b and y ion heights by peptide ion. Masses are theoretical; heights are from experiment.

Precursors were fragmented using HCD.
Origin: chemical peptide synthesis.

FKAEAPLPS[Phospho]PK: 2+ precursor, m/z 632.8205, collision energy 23
1. (147.113, 0.040) "y1"
2. (244.166, 0.140) "y2"
3. (276.171, 0.550) "b2"
4. (347.208, 0.120) "b3"
5. (476.250, 0.110) "b4"
6. (508.217, 0.250) "y4"
7. (547.287, 0.260) "b5"
8. (559.286, 0.180) "y10++"
9. (718.354, 0.370) "y6"
10. (757.424, 0.210) "b7"
11. (789.391, 0.230) "y7"
12. (918.433, 0.150) "y8"
13. (989.470, 1.000) "y9"

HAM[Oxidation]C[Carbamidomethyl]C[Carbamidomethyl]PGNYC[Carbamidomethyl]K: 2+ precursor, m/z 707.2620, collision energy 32
1. (147.113, 0.240) "y1"
2. (209.103, 1.000) "b2"
3. (307.143, 0.690) "y2"
4. (470.207, 0.190) "y3"
5. (472.662, 0.160) "b8++"
6. (641.271, 0.130) "y5"
7. (676.200, 0.480) "b5"
8. (738.324, 0.580) "y6"
9. (898.355, 0.150) "y7"
10. (944.317, 0.250) "b8"
11. (1058.385, 0.220) "y8"
12. (1107.380, 0.220) "b9"
13. (1205.421, 0.370) "y9"
14. (1276.458, 0.170) "y10"

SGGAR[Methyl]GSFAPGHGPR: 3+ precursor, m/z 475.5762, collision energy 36
1. (145.061, 0.050) "b2"
2. (175.119, 0.080) "y1"
3. (233.630, 0.410) "y4++"
4. (262.140, 0.130) "y5++"
5. (272.172, 0.060) "y2"
6. (294.148, 0.010) "b7++"
7. (310.667, 0.430) "y6++"
8. (329.193, 0.400) "y3"
9. (346.185, 0.030) "y7++"
10. (367.683, 0.010) "b8++"
11. (443.236, 0.040) "b5"
12. (463.236, 0.030) "y9++"
13. (466.252, 0.240) "y4"
14. (500.258, 0.020) "b6"
15. (523.274, 0.560) "y5"
16. (587.290, 0.170) "b7"
17. (620.326, 1.000) "y6"
18. (640.834, 0.090) "y13++"
19. (669.345, 0.180) "y14++"
20. (691.363, 0.090) "y7"
21. (734.358, 0.400) "b8"
22. (805.395, 0.370) "b9"
23. (838.432, 0.010) "y8"
24. (959.469, 0.090) "b11"
25. (982.485, 0.010) "y10"

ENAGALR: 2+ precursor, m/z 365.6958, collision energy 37
1. (175.119, 0.970) "y1"
2. (244.093, 0.020) "b2"
3. (288.203, 0.470) "y2"
4. (359.240, 0.660) "y3"
5. (416.262, 1.000) "y4"
6. (487.299, 0.610) "y5"
7. (601.342, 0.090) "y6"

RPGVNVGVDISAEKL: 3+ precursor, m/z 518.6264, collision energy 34
1. (132.102, 0.100) "y1"
2. (254.161, 0.070) "b2"
3. (260.197, 0.380) "y2"
4. (262.651, 0.090) "b5++"
5. (311.183, 0.070) "b3"
6. (312.185, 0.150) "b6++"
7. (340.696, 0.220) "b7++"
8. (389.239, 0.120) "y3"
9. (390.230, 0.060) "b8++"
10. (410.251, 0.150) "b4"
11. (447.743, 0.050) "b9++"
12. (460.277, 0.160) "y4"
13. (524.294, 1.000) "b5"
14. (547.309, 0.590) "y5"
15. (623.362, 0.170) "b6"
16. (660.393, 0.160) "y6"
17. (680.384, 0.900) "b7"
18. (775.420, 0.330) "y7"
19. (779.452, 0.110) "b8"
20. (874.488, 0.060) "y8"
21. (894.479, 0.510) "b9"
22. (931.509, 0.100) "y9"
23. (1007.563, 0.020) "b10"
24. (1294.675, 0.010) "b13"

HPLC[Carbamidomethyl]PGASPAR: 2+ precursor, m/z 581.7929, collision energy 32
1. (175.119, 0.150) "y1"
2. (235.119, 0.850) "b2"
3. (328.180, 0.050) "y7++"
4. (343.209, 0.020) "y3"
5. (348.203, 0.060) "b3"
6. (408.195, 0.200) "y8++"
7. (430.241, 0.050) "y4"
8. (501.278, 0.020) "y5"
9. (508.234, 0.130) "b4"
10. (513.263, 0.400) "y10++"
11. (558.299, 0.080) "y6"
12. (655.352, 1.000) "y7"
13. (815.383, 0.750) "y8"
14. (820.377, 0.020) "b8"
15. (928.467, 0.680) "y9"
16. (988.467, 0.020) "b10"
17. (1025.520, 0.560) "y10"